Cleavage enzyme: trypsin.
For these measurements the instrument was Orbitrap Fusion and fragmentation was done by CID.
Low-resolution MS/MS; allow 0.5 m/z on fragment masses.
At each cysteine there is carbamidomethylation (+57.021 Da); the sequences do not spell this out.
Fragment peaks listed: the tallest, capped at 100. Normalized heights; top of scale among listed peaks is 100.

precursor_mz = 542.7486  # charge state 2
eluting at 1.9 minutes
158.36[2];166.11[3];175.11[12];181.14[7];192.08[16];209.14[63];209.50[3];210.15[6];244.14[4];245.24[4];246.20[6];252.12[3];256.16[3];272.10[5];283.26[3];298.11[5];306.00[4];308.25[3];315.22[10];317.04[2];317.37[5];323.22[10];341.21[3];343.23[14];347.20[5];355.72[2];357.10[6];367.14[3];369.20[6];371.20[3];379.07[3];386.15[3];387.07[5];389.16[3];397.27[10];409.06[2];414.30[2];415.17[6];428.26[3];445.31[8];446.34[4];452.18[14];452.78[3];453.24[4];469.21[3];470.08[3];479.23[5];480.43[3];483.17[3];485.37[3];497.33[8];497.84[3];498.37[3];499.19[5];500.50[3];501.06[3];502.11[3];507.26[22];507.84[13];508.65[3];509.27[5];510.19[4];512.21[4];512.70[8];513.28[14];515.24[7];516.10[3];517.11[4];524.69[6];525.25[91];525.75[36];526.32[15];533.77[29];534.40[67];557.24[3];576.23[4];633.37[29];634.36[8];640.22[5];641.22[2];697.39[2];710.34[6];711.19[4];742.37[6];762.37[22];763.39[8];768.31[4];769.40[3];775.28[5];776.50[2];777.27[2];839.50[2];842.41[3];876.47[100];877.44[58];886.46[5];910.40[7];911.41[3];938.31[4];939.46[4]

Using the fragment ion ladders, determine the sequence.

The precursor appears at m/z 542.7486 with charge 2+; its neutral mass is 1083.483 Da.

y series from the C-terminal end, starting value H2O + H+ (19.018):
y1 175.11: +156.09 = R
y2 246.20: +71.09 = A
y4 445.31: +199.11 = maybe A + K/Q; order not shown
y6 633.37: +188.06 = maybe G + M, or S + T; order not shown
y7 762.37: +129.00 = E
y8 876.47: +114.10 = N
MH+ exceeds the last y ion by 208.02, corresponding to maybe A + H; order not shown

b ions read from the N-terminal end; the starting point is a proton (1.007):
b2 209.14: +208.13 = maybe A + H; order not shown
b3 323.22: +114.08 = N
b4 452.18: +128.96 = E
b5 509.27: +57.09 = G
b6 640.22: +130.95 = M
b7 768.31: +128.09 = K/Q
b9 910.40: +142.09 = tentatively A + A
Beyond the last b ion, up to the whole peptide (MH+, less water): 156.08 = R

Given the precursor mass, the b ion at 768.31 and the y ion at 246.20 break bonds that are 70.99 apart: A

Result: (208.13 Da)NEGM(K/Q)AAR, incomplete where a mass is shown.

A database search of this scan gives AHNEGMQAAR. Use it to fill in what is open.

- AH: calculated 208.096, observed 208.13
Its calculated mass is 1083.488 Da, and the precursor gives 1083.483.

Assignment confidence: 99%
Marked peaks: [(175.11, "y1"), (181.14, "a2"), (192.08, "b2-NH3"), (209.14, "b2"), (246.20, "y2"), (323.22, "b3"), (428.26, "y4-NH3"), (445.31, "y4"), (452.18, "b4"), (507.26, "y9²⁺"), (509.27, "b5"), (533.77, "parent-H2O²⁺"), (633.37, "y6"), (634.36, "y6 isotope"), (640.22, "b6"), (641.22, "b6 isotope"), (762.37, "y7"), (763.39, "y7 isotope"), (768.31, "b7"), (876.47, "y8"), (877.44, "y8 isotope"), (910.40, "b9"), (911.41, "b9 isotope")]